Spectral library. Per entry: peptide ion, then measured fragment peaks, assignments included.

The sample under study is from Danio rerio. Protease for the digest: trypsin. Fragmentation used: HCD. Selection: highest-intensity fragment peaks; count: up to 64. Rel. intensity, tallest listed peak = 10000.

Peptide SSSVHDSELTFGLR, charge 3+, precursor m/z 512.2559
158.093 (1123) <y1-17>
159.092 (799)
159.113 (699)
169.134 (702)
175.072 (1676) <b2>
175.119 (3577) <y1>
197.129 (872) <internal LT-18>
199.109 (611)
203.103 (889)
203.121 (777)
215.139 (728) <internal LT>
219.115 (706)
221.129 (1976)
227.218 (2517)
227.233 (585)
231.098 (554)
237.136 (569) <internal VH>
244.093 (573) <b3-18>
246.651 (1011) <y4(2+)>
253.093 (1879) <internal HD>
294.183 (947)
296.198 (563)
324.168 (813) <internal SVH>
328.199 (999) <y3-17>
345.225 (6245) <y3>
439.195 (892) <internal SVHD>
457.712 (577)
462.217 (1501)
469.169 (1465) <internal HDSE>
470.236 (659) <a5>
475.266 (719) <y4-17>
492.294 (9360) <y4>
498.231 (683) <b5>
526.228 (578)
549.317 (668)
556.250 (824)
564.287 (1105)
578.793 (1139) <y10-18(2+)>
587.799 (2319) <y10(2+)>
592.270 (610)
592.355 (955)
593.342 (10000) <y5>
601.275 (1483)
613.259 (1221) <b6>
655.269 (764)
682.280 (1038) <b7-18>
700.282 (1552) <b7>
700.355 (594)
706.425 (1920) <y6>
761.445 (636)
793.311 (805)
801.343 (934) <a8>
811.320 (2174) <b8-18>
819.444 (803)
828.396 (615)
829.330 (4067) <b8>
835.468 (559) <y7>
904.497 (898) <y8-18>
922.506 (1188) <y8>
942.416 (1639) <b9>
1019.519 (912) <y9-18>
1025.451 (754) <b10-18>
1037.532 (2214) <y9>
1174.584 (717) <y10>
Assignment confidence: almost certain, 99%

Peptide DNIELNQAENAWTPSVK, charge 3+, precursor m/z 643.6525
157.098 (986) <internal PS-28>
159.092 (2834) <imm W>
159.113 (1092)
175.120 (803)
185.057 (1619)
185.093 (754) <internal PS>
197.129 (978)
199.109 (1118) <internal TP>
200.140 (634) <internal NI-28>
201.088 (767) <internal AE>
202.083 (977) <a2>
211.181 (791)
212.067 (1392) <b2-18>
213.051 (1434) <b2-17>
215.140 (1482) <internal IE-28>
226.083 (1716)
227.104 (998)
227.223 (5894)
228.135 (1008) <internal NI>
230.078 (10000) <b2>
243.109 (742) <internal NQ>
243.135 (1117) <internal IE>
266.151 (1210) <internal PSV-18>
268.131 (614)
276.168 (847)
284.161 (925) <internal PSV>
298.140 (2371)
315.132 (776) <internal AEN>
315.167 (1062) <a3>
333.215 (991) <y3>
339.168 (845)
343.163 (1644) <b3>
356.194 (756) <internal LNQ>
374.676 (768)
412.258 (756) <y4-18>
426.168 (632)
430.267 (9873) <y4>
455.177 (818) <b4-17>
467.227 (745)
472.205 (2573) <b4>
531.316 (4417) <y5>
553.278 (607)
573.300 (1617)
585.289 (612) <b5>
674.347 (1218)
717.396 (4268) <y6>
748.341 (1948)
759.879 (936)
788.434 (2000) <y7>
803.396 (853)
810.362 (798) <b7-17>
816.394 (855)
827.397 (655) <b7>
843.517 (658)
872.940 (1150)
888.436 (990)
900.447 (2888)
902.473 (3364) <y8>
916.435 (1512)
1001.523 (1750)
1013.519 (878)
1029.520 (1237)
1031.518 (2144) <y9>
1102.556 (1061) <y10>
Assignment confidence: almost certain, 99%